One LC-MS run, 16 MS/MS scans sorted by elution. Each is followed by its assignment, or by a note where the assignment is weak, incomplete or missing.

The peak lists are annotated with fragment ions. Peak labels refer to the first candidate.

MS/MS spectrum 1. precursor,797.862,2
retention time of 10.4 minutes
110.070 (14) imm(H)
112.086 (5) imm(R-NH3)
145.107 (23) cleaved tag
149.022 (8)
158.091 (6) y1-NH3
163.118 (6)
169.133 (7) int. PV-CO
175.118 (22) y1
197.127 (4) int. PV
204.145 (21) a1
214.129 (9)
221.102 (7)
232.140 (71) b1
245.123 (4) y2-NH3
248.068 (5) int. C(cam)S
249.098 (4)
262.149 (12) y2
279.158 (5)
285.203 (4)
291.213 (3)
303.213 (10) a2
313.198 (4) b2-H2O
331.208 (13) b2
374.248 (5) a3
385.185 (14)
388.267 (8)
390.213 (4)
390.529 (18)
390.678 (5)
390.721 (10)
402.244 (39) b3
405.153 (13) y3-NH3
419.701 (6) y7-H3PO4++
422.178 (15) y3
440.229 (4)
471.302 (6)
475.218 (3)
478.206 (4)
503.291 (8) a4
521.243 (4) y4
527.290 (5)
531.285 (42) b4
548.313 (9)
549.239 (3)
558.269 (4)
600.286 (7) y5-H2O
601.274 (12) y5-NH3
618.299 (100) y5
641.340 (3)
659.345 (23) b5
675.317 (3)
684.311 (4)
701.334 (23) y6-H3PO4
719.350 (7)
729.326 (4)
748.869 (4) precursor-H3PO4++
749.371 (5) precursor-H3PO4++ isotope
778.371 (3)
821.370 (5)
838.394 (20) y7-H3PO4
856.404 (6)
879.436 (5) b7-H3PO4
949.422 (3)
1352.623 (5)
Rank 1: (itraq4)-SVAEQHT(ph)PVC(cam)SR
Confidence in the match: 0.99
Calculated monoisotopic mass: 1593.7092 Da | Residues the ladder does not order: H6-T7

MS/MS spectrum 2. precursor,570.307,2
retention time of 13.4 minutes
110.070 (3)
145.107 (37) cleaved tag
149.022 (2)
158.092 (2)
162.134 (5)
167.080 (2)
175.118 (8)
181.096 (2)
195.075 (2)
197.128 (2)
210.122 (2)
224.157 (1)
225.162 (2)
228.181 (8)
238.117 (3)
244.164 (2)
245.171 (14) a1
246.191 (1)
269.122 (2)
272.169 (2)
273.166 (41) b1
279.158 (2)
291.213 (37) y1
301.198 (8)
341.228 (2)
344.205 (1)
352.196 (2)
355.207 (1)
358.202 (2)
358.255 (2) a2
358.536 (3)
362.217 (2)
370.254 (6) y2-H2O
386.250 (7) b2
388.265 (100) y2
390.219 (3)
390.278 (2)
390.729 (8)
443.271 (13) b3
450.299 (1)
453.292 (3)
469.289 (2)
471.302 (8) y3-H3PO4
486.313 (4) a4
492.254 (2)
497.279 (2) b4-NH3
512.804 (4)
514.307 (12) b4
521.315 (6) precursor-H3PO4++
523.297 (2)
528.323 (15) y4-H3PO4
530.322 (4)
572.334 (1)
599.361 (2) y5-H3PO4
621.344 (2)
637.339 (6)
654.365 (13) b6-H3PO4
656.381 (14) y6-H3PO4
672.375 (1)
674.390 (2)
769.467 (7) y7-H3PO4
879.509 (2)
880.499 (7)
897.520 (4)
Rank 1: (itraq4)-QLGAGT(ph)PK(itraq4)
Confidence in the match: 0.99
Calculated monoisotopic mass: 1138.5991 Da | Residues the ladder does not order: G5-T6

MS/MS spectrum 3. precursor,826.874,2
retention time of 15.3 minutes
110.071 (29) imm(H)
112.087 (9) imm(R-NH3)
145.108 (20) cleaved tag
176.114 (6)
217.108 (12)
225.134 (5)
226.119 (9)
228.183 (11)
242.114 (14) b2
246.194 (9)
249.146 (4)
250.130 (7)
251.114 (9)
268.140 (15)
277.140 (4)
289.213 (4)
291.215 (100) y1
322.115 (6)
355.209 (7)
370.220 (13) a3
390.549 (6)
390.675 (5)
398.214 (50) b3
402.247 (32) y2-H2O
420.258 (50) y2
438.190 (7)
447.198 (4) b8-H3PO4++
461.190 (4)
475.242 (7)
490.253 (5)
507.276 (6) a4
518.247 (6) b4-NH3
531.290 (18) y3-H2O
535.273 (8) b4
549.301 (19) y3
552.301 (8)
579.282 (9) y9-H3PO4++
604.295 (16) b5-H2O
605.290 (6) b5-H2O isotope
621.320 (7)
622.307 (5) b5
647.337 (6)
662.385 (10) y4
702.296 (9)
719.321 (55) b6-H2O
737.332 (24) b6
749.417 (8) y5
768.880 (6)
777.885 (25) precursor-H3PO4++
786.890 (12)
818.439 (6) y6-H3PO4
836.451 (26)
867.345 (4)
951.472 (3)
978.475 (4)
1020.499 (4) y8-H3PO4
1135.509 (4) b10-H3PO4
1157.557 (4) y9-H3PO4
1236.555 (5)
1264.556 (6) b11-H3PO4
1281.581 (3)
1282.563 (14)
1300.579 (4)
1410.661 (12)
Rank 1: (ac)-AQRHSDS(ph)SLEEK(itraq4)
Confidence in the match: 0.60
Runners-up: (ac)-AQRHS(ph)DSSLEEK(itraq4) (confidence 0.35)

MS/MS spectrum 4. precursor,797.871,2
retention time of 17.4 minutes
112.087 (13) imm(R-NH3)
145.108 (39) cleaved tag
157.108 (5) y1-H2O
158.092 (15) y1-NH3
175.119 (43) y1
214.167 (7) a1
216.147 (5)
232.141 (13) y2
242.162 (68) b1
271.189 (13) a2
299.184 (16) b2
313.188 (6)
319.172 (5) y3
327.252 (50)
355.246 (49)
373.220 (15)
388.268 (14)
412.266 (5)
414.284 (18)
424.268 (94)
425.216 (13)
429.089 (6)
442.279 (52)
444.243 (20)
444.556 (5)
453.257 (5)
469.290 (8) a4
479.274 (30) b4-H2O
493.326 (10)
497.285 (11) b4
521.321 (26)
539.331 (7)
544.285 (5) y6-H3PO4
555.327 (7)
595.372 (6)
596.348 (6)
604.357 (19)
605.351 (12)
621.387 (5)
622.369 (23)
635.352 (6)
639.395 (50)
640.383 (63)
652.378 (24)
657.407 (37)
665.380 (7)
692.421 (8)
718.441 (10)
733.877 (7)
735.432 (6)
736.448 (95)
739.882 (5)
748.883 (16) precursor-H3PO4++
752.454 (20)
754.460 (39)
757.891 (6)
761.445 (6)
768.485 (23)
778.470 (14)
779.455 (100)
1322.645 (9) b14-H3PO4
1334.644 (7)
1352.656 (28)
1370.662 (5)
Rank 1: (itraq4)-PGPTPSGTNVGS(ph)SGR
Confidence in the match: 0.40
Runners-up: (itraq4)-PGPTPS(ph)GTNVGSSGR (confidence 0.25); (itraq4)-PGPT(ph)PSGTNVGSSGR (confidence 0.10); (itraq4)-PGPTPSGT(ph)NVGSSGR (confidence 0.10)

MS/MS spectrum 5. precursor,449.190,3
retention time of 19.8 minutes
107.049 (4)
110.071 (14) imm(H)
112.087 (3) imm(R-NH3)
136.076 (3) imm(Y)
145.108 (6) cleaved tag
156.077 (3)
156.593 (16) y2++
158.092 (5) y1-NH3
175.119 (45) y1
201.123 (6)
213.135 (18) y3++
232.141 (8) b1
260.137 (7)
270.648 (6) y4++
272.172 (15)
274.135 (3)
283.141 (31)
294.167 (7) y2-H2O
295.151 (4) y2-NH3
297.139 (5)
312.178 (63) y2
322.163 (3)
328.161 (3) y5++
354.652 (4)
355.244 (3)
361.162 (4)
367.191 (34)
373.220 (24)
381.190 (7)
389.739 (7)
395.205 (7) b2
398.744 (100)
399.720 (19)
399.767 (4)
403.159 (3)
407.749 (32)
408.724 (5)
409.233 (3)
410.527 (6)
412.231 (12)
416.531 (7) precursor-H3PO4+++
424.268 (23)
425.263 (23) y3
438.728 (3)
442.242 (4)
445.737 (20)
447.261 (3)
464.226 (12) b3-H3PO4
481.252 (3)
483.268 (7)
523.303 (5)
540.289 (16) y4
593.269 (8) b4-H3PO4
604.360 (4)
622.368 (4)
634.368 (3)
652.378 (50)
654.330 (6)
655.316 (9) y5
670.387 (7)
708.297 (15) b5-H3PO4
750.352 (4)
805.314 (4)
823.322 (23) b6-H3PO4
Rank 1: (itraq4)-SYS(ph)EDDIHR
Confidence in the match: 0.98
Calculated monoisotopic mass: 1344.5469 Da | Residues the ladder does not order: S3-E4

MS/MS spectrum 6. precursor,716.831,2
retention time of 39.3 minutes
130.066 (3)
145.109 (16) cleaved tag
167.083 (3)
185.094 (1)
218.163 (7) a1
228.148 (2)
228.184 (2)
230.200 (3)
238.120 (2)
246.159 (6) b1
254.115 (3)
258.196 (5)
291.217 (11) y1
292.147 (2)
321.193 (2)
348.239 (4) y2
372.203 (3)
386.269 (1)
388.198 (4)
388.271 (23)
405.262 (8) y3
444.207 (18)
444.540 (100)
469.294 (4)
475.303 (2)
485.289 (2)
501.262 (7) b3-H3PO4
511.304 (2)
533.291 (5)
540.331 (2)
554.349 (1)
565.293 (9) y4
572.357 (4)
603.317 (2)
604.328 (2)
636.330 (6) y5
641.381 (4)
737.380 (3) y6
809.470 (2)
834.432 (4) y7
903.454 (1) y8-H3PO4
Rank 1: (itraq4)-TWS(ph)PTAC(cam)GGK(itraq4)
Confidence in the match: 0.98
Calculated monoisotopic mass: 1431.6461 Da | Residues the ladder does not order: W2-S3

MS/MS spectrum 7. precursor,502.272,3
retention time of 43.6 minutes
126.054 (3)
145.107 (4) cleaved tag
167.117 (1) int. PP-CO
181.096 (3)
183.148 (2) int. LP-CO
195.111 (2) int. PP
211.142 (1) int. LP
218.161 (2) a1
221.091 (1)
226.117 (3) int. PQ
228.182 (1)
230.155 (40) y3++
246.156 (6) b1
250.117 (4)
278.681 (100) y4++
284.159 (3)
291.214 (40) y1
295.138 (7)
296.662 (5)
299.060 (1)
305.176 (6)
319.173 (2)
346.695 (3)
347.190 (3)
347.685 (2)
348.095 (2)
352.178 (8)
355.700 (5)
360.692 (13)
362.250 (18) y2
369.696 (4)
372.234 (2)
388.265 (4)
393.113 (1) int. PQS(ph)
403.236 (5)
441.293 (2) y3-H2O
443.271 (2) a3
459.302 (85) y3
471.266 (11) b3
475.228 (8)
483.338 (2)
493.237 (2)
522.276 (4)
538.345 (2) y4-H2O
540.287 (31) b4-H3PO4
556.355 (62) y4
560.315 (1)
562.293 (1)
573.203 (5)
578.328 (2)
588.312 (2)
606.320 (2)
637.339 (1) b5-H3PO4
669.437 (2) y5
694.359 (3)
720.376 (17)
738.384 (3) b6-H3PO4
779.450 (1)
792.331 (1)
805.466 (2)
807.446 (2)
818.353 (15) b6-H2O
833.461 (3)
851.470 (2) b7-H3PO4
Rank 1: (itraq4)-TPQS(ph)PTLPPAK(itraq4)
Confidence in the match: 0.99
Calculated monoisotopic mass: 1503.7942 Da | Residues the ladder does not order: P2-Q3, S4-T6

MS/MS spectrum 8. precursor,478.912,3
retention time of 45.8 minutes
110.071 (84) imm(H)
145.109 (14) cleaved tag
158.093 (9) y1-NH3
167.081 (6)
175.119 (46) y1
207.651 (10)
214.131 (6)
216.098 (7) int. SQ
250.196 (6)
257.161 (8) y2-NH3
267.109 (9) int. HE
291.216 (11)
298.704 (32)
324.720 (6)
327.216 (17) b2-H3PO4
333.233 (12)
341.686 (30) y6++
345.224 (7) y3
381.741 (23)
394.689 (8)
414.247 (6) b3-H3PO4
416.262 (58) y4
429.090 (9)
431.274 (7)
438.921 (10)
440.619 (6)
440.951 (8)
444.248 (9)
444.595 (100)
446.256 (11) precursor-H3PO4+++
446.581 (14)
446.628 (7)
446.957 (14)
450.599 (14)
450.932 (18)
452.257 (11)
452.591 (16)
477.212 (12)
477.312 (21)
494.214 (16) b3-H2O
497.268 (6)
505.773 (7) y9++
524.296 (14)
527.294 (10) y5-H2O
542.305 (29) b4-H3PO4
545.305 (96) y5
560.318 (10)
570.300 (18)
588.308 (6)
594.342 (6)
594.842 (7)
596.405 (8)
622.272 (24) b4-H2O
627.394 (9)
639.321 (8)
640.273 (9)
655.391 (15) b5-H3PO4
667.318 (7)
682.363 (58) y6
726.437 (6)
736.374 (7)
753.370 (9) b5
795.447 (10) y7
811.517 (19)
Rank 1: (itraq4)-S(ph)LSQIHEAAVR
Confidence in the match: 0.99
Calculated monoisotopic mass: 1433.7150 Da | Residues the ladder does not order: S1-L2, S3-Q4, A9-V10

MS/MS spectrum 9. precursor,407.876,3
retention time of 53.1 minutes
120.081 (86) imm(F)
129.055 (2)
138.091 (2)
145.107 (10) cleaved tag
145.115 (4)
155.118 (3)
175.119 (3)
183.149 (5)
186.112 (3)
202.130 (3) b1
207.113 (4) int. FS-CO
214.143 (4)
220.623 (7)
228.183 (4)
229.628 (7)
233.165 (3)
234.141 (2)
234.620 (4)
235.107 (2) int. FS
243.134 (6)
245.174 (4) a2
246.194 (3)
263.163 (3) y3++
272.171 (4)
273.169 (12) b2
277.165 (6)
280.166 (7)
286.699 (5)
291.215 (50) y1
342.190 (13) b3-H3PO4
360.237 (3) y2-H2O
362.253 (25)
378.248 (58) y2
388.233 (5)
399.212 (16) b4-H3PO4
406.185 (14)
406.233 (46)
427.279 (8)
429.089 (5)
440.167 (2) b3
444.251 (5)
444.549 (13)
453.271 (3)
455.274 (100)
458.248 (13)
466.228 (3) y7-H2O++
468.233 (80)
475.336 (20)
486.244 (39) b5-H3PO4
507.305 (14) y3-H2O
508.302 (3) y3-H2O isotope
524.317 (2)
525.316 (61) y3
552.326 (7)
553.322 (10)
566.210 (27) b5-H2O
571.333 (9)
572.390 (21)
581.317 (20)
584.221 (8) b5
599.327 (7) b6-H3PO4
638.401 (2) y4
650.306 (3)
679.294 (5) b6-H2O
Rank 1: (itraq4)-GAS(ph)GSIFSK(itraq4)
Confidence in the match: 0.99
Calculated monoisotopic mass: 1220.6046 Da | Residues the ladder does not order: G4-S5

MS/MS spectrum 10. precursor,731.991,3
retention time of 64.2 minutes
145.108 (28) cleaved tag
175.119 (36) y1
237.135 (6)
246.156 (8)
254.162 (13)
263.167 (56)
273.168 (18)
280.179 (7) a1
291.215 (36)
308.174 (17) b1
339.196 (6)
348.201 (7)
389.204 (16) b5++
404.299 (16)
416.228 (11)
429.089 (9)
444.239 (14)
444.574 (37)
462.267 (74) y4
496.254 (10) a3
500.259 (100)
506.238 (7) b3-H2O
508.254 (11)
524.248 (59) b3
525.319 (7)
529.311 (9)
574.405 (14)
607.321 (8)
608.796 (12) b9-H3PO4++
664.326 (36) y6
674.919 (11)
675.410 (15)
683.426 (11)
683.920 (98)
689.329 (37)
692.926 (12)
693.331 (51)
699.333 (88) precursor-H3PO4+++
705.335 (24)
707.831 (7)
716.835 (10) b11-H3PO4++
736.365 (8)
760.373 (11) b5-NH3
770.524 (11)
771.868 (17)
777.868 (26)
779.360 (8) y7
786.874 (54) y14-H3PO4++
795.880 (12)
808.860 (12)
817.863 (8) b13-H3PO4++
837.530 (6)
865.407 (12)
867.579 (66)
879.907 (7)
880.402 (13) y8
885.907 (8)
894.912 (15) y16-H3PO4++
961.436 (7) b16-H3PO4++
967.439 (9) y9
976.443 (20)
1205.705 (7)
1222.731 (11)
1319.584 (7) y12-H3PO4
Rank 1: (itraq4)-YSEPRPWS(ph)STDSDSSLR
Confidence in the match: 0.75
Runners-up: (itraq4)-YSEPRPWSS(ph)TDSDSSLR (confidence 0.25)

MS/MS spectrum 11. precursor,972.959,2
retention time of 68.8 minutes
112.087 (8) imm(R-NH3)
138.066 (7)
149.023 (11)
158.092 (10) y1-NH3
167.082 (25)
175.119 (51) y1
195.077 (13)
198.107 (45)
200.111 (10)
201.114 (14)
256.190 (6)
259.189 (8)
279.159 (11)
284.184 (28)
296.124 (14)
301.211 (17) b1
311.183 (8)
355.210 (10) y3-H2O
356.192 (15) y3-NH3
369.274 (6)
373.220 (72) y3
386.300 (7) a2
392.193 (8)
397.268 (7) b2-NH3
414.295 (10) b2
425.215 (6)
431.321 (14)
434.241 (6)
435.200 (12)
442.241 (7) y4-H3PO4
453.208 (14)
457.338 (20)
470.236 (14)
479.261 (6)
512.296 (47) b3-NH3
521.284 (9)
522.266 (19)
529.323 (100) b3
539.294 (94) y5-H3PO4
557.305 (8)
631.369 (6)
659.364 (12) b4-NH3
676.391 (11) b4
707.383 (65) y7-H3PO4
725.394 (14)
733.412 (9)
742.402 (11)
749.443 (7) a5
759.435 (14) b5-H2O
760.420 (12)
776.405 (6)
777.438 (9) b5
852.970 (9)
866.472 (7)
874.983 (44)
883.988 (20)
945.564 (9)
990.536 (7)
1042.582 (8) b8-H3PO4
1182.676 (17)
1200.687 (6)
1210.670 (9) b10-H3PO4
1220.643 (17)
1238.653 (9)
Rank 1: (itraq4)-RIDFTPVS(ph)PAPS(ph)PTR
Confidence in the match: 0.90
Runners-up: (itraq4)-RIDFT(ph)PVSPAPS(ph)PTR (confidence 0.10)
Calculated monoisotopic mass: 1943.9029 Da | Residues the ladder does not order: P6-S12, P13-T14

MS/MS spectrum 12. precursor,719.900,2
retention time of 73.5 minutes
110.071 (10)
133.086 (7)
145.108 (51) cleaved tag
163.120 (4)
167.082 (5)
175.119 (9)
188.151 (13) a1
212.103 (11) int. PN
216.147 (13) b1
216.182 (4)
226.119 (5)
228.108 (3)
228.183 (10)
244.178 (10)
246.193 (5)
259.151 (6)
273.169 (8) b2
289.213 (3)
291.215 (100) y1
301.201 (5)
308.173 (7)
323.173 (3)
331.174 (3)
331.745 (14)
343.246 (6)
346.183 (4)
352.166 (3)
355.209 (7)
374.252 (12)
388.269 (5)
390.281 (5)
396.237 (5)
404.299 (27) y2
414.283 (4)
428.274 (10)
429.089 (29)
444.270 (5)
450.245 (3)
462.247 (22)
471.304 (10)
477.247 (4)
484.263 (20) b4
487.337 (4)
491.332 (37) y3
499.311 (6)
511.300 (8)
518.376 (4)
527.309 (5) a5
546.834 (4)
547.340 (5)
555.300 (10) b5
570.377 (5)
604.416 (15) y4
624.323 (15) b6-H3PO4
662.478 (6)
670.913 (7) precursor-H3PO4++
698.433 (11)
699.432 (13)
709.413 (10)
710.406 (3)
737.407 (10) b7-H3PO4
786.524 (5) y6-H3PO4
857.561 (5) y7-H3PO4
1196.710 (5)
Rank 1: (itraq4)-AGPNAS(ph)IISLK(itraq4)
Confidence in the match: 0.99
Calculated monoisotopic mass: 1437.7836 Da | Residues the ladder does not order: P3-N4, S6-I7

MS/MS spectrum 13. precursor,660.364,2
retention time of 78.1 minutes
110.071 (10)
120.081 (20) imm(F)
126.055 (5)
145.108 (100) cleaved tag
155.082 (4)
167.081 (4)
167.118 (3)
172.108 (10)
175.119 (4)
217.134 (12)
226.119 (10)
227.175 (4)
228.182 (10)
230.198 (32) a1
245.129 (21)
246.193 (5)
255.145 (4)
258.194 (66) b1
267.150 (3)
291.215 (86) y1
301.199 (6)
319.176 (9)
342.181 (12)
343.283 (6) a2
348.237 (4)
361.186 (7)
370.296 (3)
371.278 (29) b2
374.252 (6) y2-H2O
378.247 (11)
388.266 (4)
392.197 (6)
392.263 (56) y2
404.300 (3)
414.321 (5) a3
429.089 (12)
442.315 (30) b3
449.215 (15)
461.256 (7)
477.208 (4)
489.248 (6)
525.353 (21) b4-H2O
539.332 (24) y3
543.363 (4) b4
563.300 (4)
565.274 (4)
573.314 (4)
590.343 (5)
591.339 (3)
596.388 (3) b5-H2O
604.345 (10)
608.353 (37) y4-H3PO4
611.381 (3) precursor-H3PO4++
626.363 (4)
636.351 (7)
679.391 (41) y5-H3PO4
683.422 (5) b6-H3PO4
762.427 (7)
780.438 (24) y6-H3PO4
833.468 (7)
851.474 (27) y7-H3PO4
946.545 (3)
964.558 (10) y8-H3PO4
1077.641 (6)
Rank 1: (itraq4)-LLATAS(ph)FTK(itraq4)
Confidence in the match: 0.95
Calculated monoisotopic mass: 1318.7141 Da | Residues the ladder does not order: A5-S6

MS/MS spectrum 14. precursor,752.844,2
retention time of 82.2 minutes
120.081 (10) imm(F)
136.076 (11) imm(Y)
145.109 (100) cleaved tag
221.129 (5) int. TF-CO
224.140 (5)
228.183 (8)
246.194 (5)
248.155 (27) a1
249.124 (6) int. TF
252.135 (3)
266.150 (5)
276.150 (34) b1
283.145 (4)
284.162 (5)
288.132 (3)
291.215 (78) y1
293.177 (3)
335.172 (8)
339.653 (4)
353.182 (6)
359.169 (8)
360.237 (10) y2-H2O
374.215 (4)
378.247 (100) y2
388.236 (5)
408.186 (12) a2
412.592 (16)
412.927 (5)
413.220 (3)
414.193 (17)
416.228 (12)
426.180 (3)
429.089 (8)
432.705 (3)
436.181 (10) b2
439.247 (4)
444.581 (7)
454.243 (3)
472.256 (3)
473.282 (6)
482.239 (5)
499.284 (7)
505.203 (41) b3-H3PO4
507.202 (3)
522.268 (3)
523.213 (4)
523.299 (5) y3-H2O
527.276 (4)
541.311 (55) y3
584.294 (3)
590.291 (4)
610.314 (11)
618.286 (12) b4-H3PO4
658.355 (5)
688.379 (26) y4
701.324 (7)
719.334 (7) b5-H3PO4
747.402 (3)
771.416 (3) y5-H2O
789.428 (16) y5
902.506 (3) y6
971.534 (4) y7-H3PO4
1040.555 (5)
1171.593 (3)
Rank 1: (itraq4)-MC(cam)S(ph)LTFYSK(itraq4)
Confidence in the match: 0.99
Calculated monoisotopic mass: 1503.6747 Da | Residues the ladder does not order: none

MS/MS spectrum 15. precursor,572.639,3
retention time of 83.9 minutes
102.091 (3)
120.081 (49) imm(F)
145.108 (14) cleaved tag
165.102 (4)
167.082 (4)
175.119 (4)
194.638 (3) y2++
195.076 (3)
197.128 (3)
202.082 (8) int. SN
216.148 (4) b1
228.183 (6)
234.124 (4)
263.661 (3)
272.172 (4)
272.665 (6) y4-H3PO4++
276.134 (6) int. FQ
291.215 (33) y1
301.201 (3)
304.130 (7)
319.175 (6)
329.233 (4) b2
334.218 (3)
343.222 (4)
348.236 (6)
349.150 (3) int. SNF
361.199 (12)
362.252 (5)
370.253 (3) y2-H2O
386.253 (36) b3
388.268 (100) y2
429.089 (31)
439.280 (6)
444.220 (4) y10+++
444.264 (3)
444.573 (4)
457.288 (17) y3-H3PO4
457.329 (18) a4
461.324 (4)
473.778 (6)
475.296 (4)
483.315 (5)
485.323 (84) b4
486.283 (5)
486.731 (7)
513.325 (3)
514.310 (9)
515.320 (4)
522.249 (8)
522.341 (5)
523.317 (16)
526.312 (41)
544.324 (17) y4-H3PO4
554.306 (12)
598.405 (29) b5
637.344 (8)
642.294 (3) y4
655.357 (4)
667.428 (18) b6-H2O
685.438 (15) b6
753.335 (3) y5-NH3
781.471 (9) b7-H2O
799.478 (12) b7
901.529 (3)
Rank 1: (itraq4)-ALGVISNFQSS(ph)PK(itraq4)
Confidence in the match: 0.70
Runners-up: (itraq4)-ALGVISNFQS(ph)SPK(itraq4) (confidence 0.30)

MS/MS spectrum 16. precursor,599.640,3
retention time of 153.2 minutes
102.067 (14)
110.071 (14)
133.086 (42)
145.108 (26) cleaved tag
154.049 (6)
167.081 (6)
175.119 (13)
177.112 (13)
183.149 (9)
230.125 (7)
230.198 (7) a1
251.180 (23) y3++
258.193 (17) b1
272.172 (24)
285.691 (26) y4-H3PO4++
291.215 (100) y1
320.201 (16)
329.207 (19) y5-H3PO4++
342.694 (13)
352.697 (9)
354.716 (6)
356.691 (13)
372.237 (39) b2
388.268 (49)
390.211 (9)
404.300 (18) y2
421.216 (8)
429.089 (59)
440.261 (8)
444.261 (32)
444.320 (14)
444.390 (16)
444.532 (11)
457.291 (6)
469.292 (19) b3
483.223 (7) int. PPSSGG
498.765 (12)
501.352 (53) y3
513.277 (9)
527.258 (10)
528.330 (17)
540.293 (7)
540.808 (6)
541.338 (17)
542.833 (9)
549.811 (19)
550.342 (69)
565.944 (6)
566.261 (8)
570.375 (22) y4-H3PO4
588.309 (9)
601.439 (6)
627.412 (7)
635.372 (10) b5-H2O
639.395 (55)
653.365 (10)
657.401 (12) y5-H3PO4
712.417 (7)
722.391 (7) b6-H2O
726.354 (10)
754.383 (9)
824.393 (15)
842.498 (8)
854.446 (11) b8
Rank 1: (itraq4)-INPPSSGGTSSS(ph)PIK(itraq4)
Confidence in the match: 0.98
Calculated monoisotopic mass: 1795.8961 Da | Residues the ladder does not order: P4-G8, T9-S12

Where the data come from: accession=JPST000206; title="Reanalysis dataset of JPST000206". The sample material stems from Homo sapiens. Sample details: strain: HCT116; material: cells; extract: IMAC phosphopeptide enrichment; itraq mix: metastatic clone (116, 117) and non-metastatic parent clone (114, 115). Proteins were digested with trypsin. The instrument was LTQ Orbitrap Velos.